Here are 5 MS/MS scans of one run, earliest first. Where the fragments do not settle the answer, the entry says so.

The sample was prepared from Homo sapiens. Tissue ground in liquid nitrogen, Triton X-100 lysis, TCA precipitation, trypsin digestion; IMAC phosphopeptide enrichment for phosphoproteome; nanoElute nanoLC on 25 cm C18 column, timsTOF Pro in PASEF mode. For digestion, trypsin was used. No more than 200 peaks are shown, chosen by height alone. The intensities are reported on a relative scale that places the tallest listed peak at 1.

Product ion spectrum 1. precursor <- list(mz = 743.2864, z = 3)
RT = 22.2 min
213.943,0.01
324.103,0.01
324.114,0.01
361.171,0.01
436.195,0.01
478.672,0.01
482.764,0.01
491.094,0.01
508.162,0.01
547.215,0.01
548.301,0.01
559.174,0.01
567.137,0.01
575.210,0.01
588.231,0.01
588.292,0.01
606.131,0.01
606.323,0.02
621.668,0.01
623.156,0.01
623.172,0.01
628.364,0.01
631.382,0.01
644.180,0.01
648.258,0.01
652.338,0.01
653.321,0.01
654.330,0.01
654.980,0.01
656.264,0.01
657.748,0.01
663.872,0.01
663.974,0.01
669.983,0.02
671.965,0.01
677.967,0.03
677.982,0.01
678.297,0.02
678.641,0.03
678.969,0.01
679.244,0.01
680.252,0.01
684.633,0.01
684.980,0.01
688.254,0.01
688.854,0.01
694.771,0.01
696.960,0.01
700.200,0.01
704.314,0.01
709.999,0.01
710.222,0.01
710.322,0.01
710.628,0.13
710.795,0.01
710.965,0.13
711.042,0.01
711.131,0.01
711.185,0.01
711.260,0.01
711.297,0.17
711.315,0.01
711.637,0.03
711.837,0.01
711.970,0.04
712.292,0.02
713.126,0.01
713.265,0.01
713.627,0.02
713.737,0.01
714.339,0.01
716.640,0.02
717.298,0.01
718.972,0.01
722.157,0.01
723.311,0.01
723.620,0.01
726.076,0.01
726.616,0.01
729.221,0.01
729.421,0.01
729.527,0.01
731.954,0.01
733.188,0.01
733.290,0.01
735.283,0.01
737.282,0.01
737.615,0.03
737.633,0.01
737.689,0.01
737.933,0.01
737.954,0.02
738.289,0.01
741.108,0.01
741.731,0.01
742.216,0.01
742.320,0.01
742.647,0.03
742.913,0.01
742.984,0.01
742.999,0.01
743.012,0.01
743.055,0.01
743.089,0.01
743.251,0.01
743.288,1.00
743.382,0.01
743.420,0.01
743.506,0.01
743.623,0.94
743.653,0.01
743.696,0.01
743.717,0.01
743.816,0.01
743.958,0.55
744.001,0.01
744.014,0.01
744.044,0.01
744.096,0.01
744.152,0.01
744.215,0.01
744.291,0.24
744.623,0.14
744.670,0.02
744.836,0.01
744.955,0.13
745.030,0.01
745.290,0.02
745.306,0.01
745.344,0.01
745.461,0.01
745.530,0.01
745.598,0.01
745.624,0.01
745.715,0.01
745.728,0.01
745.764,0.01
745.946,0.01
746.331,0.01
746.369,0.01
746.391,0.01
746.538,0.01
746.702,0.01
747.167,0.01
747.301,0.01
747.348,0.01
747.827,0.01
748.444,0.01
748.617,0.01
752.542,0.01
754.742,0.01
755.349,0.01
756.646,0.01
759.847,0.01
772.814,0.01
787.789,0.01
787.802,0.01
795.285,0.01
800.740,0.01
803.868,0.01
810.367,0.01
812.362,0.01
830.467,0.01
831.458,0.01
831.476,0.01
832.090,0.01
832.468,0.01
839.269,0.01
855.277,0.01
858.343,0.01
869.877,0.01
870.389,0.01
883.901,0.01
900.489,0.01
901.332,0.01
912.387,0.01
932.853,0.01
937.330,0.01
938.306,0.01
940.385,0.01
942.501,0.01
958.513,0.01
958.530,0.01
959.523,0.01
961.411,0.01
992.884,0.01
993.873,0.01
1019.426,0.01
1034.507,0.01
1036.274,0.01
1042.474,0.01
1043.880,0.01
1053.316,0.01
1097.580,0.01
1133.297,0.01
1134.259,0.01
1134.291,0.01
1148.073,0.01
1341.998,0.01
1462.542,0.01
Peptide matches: {"RS[+79.9663]S[+79.9663]DDC[+57.0215]HDHQTTPSLGVR": 0.90}
Bonds covered: 8 of 17; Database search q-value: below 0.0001; Residues whose order the peaks leave open: R1-S2, D5-D8, P13-R18
What each peak is: 324.10 b2; 491.09 b3; 508.16 b4-H3PO4; 548.30 y10++; 567.14 b8++; 606.13 b4; 623.17 b5-H3PO4; 628.36 y6; 710.63 precursor-H3PO4+++; 710.97 precursor-H3PO4+++ M+1; 729.42 y7; 737.28 precursor-H2O+++; 737.62 precursor-NH3+++; 743.29 precursor+++; 800.74 b12++; 830.47 y8; 831.48 y8 M+1; 958.53 y9; 1133.30 b8; 1134.29 b8 M+1

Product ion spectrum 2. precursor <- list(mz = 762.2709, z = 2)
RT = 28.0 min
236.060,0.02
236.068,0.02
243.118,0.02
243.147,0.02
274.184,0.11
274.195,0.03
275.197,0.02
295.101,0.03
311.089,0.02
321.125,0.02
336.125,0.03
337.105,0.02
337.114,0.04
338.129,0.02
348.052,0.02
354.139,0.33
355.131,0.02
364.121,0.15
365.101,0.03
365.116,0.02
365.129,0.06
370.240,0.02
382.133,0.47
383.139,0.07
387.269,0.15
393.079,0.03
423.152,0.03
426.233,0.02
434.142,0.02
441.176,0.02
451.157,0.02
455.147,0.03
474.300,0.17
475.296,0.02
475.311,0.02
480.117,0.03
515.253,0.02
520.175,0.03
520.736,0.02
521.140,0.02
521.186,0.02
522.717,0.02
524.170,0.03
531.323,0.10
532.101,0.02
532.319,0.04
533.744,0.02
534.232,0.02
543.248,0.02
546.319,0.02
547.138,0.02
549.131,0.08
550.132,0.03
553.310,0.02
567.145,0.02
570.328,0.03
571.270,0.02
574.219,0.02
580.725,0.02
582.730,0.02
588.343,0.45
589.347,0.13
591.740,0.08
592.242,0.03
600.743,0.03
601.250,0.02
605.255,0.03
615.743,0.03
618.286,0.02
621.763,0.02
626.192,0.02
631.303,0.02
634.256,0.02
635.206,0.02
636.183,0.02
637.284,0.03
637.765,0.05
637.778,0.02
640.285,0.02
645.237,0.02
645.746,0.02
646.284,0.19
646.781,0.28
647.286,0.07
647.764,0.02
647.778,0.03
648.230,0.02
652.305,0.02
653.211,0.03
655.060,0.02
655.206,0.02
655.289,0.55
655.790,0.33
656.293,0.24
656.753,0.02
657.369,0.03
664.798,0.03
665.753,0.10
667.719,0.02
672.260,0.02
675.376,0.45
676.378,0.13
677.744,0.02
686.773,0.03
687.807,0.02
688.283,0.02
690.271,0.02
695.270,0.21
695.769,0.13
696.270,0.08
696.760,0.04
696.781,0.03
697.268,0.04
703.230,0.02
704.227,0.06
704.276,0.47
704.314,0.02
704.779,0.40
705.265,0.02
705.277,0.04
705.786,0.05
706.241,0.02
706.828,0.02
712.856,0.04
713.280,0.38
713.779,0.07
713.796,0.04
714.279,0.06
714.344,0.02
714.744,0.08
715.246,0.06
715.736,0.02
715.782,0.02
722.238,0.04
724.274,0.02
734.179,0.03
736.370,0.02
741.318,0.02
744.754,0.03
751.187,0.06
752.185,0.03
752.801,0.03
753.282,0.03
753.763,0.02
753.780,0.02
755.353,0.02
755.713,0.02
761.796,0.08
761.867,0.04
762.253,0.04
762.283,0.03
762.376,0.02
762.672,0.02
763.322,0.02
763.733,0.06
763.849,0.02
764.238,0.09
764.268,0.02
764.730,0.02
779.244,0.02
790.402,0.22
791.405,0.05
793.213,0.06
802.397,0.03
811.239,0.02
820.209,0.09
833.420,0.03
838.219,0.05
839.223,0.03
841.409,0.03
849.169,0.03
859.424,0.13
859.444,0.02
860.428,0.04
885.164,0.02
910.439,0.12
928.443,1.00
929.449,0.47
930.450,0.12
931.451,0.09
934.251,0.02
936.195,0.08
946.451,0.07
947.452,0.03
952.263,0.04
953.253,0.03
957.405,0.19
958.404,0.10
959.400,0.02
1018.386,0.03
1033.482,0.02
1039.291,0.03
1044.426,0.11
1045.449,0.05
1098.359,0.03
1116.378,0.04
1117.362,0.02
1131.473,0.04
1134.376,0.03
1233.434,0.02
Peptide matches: {"[-17.0265]-QNS[+79.9663]SSS[+79.9663]DSGGSIVR": 0.95}
Bonds covered: 10 of 13; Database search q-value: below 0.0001; Residues whose order the peaks leave open: Q1-S3, V13-R14
What each peak is: 274.18 y2; 295.10 b3-H3PO4; 370.24 y3-NH3; 382.13 b4-H3PO4; 383.14 b4-H3PO4 M+1; 387.27 y3; 393.08 b3; 474.30 y4; 480.12 b4; 522.72 y10++; 531.32 y5; 549.13 b5-H2O; 550.13 b5-H2O M+1; 567.15 b5; 570.33 y6-H2O; 588.34 y6; 589.35 y6 M+1; 600.74 y12-H3PO4++; 601.25 y12-H3PO4++ M+1; 657.37 y7-H2O; 675.38 y7; 676.38 y7 M+1; 713.28 precursor-H3PO4++; 713.78 precursor-H3PO4++ M+1; 714.28 precursor-H3PO4++ M+2; 751.19 b7-H3PO4; 752.19 b7-H3PO4 M+1; 753.76 precursor-NH3++; 790.40 y8; 791.41 y8 M+1; 838.22 b8-H3PO4; 839.22 b8-H3PO4 M+1; 849.17 b7; 859.42 y9-H3PO4; 860.43 y9-H3PO4 M+1; 936.20 b8; 946.45 y10-H3PO4; 947.45 y10-H3PO4 M+1; 952.26 b10-H3PO4; 957.41 y9; 958.40 y9 M+1; 959.40 y9 M+2; 1033.48 y11-H3PO4; 1039.29 b11-H3PO4; 1044.43 y10; 1131.47 y11

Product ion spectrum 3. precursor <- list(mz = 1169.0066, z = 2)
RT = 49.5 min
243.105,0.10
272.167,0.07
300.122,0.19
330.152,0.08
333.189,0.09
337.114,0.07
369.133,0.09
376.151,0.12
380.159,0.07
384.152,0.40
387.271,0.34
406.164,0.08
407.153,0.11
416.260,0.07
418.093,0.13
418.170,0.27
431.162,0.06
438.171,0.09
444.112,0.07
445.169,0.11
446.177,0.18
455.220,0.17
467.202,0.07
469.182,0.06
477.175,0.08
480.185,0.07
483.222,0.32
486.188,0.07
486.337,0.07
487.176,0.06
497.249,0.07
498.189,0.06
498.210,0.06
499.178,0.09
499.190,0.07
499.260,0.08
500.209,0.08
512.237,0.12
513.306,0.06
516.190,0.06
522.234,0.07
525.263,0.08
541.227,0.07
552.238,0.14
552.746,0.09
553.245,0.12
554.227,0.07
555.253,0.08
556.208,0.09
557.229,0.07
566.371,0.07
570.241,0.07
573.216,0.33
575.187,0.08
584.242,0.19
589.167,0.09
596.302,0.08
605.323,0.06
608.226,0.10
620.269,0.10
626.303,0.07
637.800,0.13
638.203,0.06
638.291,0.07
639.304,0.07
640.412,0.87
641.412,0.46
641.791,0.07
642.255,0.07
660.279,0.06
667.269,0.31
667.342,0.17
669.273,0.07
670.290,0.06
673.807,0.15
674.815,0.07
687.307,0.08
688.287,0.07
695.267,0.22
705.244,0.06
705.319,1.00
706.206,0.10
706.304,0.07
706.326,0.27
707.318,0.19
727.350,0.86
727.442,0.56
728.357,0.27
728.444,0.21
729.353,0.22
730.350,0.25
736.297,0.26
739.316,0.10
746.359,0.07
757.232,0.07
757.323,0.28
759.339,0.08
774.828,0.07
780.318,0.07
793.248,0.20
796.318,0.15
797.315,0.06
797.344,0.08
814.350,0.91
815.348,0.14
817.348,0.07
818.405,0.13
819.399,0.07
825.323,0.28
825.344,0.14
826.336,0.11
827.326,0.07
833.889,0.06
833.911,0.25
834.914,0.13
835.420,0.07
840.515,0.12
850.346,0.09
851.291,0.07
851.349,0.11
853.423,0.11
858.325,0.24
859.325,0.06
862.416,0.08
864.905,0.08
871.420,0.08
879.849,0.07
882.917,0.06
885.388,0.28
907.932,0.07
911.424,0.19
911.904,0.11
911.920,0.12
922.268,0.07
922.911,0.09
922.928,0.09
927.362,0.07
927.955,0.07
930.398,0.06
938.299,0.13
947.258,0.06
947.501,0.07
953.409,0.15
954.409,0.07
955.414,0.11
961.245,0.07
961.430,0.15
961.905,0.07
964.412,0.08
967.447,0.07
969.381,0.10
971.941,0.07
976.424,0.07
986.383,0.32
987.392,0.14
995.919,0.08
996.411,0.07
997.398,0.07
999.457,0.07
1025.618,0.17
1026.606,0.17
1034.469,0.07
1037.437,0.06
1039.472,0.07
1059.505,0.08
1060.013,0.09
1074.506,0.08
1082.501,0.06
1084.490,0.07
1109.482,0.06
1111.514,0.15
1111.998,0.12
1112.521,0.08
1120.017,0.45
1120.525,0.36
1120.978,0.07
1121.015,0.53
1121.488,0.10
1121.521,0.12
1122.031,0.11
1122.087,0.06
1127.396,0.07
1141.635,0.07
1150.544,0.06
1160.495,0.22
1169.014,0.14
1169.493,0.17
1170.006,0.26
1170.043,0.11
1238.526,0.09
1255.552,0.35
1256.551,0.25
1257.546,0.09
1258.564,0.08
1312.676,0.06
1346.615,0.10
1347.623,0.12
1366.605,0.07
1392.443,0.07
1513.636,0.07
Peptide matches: {"SPSDEGPGS[+79.9663]MGDDGQLSPGVLVR": 0.75, "S[+79.9663]PSDEGPGSMGDDGQLSPGVLVR": 0.15}
Same sequence; the site is what is uncertain.
What each peak is for the first candidate: 369.13 b4-H2O; 387.27 y3; 486.34 y4; 498.19 b5-H2O; 516.19 b5; 573.22 b6; 640.41 y6; 641.41 y6 M+1; 727.44 y7; 728.44 y7 M+1; 796.32 b9-H3PO4; 797.32 b9-H3PO4 M+1; 797.34 y15-NH3++; 833.91 y17-H3PO4++; 840.52 y8; 862.42 y18-H3PO4++; 882.92 y17++; 911.42 y18++; 911.92 y18++ M+1; 927.36 b10-H3PO4; 1025.62 y10; 1120.02 precursor-H3PO4++; 1120.53 precursor-H3PO4++ M+1; 1160.50 precursor-NH3++; 1312.68 y13

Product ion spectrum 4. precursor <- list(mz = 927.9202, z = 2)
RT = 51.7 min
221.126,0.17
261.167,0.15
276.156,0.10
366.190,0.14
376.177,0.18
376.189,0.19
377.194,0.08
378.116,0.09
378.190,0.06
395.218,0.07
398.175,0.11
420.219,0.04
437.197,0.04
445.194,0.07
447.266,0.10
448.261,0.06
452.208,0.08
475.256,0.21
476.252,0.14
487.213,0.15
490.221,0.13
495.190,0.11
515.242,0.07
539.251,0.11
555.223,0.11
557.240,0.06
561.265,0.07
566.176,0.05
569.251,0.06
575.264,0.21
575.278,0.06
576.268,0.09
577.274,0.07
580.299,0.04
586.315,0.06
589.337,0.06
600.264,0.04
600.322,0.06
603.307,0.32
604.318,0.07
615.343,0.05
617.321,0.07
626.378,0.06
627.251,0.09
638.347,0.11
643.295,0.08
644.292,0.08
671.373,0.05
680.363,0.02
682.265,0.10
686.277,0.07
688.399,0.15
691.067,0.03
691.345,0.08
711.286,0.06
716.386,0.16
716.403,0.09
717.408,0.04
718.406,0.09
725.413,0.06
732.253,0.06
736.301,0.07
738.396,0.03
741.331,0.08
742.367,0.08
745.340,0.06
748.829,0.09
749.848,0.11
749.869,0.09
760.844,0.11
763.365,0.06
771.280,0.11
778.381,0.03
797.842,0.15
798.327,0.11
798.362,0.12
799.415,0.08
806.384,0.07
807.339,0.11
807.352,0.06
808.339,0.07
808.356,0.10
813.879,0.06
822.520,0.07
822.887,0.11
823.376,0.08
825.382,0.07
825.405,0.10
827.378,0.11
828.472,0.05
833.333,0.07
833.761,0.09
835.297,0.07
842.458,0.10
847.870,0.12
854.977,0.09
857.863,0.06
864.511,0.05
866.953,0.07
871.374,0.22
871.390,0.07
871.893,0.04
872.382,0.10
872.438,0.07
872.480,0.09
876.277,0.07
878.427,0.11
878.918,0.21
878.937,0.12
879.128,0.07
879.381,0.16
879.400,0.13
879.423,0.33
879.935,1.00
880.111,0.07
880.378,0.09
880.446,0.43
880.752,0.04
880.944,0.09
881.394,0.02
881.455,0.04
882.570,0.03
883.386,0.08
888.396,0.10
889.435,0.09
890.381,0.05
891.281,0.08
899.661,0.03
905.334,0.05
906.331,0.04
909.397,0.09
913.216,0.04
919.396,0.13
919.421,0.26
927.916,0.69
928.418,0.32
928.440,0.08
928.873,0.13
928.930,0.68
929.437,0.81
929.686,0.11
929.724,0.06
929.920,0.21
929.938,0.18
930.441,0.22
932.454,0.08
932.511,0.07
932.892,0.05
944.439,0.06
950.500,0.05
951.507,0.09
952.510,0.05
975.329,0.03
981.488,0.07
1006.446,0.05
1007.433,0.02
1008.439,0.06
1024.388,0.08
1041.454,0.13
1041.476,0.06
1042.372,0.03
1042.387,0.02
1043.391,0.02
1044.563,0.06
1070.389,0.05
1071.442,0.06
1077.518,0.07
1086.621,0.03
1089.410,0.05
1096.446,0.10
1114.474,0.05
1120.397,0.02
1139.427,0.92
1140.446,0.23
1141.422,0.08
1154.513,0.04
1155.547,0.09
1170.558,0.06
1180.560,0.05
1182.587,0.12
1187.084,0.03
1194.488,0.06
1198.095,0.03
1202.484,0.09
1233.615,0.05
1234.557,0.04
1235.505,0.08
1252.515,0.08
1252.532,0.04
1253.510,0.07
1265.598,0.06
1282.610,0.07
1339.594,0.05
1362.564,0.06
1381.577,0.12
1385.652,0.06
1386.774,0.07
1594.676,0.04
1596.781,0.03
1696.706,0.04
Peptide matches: {"IFDVQLPHYS[+79.9663]PSDEK": 0.98}
Bonds covered: 10 of 14; Residues whose order the peaks leave open: Y9-S10, P11-D13, E14-K15
What each peak is: 276.16 y2; 376.19 b3; 377.19 b3 M+1; 475.26 b4; 575.26 y5; 576.27 y5 M+1; 577.27 y5 M+2; 603.31 b5; 644.29 y6-H3PO4; 688.40 a6; 691.35 y12-H3PO4++; 716.40 b6; 717.41 b6 M+1; 797.84 y13++; 807.34 y7-H3PO4; 808.34 y7-H3PO4 M+1; 871.37 y14++; 878.92 precursor-H3PO4++; 905.33 y7; 906.33 y7 M+1; 919.40 precursor-NH3++; 927.92 precursor++; 928.42 precursor++ M+1; 932.51 b8-H2O; 950.50 b8; 1024.39 y8-H2O; 1041.45 y9-H3PO4; 1042.39 y8; 1043.39 y8 M+1; 1139.43 y9; 1182.59 b10-H3PO4; 1235.51 y10-NH3; 1252.52 y10; 1253.51 y10 M+1; 1282.61 y11-H3PO4; 1362.56 y11-H2O; 1594.68 y13

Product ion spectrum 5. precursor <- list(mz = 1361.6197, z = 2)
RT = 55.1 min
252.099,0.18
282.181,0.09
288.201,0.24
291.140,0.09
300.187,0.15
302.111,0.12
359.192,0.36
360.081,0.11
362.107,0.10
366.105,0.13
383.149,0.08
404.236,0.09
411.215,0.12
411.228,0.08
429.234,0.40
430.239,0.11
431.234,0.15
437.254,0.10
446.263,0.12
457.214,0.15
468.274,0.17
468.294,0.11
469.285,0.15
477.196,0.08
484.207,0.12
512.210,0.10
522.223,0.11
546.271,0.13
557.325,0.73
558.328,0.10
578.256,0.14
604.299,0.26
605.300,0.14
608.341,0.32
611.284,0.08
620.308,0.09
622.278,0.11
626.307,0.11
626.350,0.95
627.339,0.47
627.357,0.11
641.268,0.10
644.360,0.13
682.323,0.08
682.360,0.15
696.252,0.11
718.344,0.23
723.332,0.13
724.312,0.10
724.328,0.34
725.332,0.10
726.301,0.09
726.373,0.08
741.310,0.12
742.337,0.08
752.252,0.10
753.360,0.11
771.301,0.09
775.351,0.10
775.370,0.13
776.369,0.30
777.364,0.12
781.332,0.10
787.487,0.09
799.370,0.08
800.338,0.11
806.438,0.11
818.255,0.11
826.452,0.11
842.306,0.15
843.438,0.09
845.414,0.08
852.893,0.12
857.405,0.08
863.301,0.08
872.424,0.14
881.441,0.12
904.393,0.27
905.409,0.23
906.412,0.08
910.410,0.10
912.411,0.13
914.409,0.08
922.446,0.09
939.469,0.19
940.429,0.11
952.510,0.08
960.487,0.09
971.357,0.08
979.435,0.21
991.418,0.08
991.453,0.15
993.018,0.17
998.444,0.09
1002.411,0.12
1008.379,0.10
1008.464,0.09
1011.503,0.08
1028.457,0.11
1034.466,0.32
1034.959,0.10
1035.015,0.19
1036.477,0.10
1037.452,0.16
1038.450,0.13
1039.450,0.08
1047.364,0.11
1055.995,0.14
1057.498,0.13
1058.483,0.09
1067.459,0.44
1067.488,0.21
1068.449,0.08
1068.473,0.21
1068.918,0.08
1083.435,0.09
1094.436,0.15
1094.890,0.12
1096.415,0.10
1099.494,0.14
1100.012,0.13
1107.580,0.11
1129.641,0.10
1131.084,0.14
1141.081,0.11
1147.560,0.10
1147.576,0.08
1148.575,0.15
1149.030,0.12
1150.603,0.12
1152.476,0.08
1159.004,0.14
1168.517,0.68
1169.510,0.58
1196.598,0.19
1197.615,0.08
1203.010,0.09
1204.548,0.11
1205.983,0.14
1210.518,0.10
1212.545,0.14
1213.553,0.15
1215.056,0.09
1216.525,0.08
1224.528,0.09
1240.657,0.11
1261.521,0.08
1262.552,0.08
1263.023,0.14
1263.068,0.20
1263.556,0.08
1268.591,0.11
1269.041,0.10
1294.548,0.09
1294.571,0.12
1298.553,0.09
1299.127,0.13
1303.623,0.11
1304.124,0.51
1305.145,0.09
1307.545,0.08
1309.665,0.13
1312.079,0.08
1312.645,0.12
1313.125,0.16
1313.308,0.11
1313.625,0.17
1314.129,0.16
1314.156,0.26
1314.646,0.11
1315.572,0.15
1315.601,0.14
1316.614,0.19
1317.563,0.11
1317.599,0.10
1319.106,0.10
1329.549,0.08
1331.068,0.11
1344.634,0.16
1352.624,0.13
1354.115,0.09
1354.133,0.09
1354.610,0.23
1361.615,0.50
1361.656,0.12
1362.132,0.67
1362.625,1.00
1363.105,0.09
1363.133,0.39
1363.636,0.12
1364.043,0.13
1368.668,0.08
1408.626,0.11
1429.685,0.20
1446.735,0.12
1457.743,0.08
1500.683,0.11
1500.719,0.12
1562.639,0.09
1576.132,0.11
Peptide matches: {"VVTEKSPT[+79.9663]DWALFTYEGNSNDIR": 0.55, "VVTEKS[+79.9663]PTDWALFTYEGNSNDIR": 0.40}
Same sequence; the site is what is uncertain.
What each peak is for the first candidate: 282.18 b3-H2O; 288.20 y2; 300.19 b3; 359.19 int(TEK); 366.11 int(SPT[+79.9663]); 411.23 b4-H2O; 429.23 b4; 430.24 b4 M+1; 557.33 b5; 558.33 b5 M+1; 604.30 y5; 605.30 y5 M+1; 626.35 b6-H2O; 627.34 b6-NH3; 627.36 b6-H2O M+1; 644.36 b6; 718.34 y6; 775.37 y7; 904.39 y8; 905.41 b8-NH3; 906.41 b8-NH3 M+1; 939.47 b9-H3PO4; 991.42 y16++; 1034.47 y18-H3PO4++; 1037.45 b9; 1038.45 b9 M+1; 1039.45 b9 M+2; 1067.49 y9; 1168.52 y10; 1196.60 b11-H3PO4; 1203.01 y20-H2O++; 1213.55 y21-H3PO4++; 1262.55 y21++; 1294.57 b11; 1298.55 y11-NH3; 1309.67 b12-H3PO4; 1312.08 y22++; 1312.65 precursor-H3PO4++; 1315.60 y11; 1316.61 y11 M+1; 1352.62 precursor-H2O++; 1361.62 precursor++